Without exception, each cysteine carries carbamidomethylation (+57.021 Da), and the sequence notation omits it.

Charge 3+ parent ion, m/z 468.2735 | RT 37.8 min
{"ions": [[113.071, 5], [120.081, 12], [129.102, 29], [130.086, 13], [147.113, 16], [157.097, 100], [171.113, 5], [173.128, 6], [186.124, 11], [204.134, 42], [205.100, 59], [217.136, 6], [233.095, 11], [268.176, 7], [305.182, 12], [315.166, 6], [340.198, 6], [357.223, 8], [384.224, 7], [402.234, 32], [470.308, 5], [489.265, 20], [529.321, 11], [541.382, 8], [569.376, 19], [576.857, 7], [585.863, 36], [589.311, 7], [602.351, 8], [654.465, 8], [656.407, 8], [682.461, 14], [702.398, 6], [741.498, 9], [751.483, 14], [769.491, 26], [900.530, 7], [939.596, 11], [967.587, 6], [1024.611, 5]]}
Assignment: TMLSRLVISPTGK (prob. 0.99)
Mods: none
Formula: C61H111N17O18S
Calculated monoisotopic mass: 1401.8014 Da
Precursor neutral mass: 1401.799 Da
Residues the ladder does not order: T1-M2, S4-R5
Peak labels: 147.113 -> y1, 204.134 -> y2, 305.182 -> y3, 402.234 -> y4, 489.265 -> y5, 602.351 -> y6, 529.321 -> y10++, 585.863 -> y11++, 233.095 -> b2, 589.311 -> b5, 702.398 -> b6, 129.102 -> y1-H2O, 130.086 -> y1-NH3, 186.124 -> y2-H2O, 384.224 -> y4-H2O, 576.857 -> y11-H2O++, 205.100 -> a2, 357.223 -> internal-LSR, 470.308 -> internal-LSRL

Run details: Sample details: run type: standard. Ions fragmented via HCD. These are synthetic peptides, not a digest.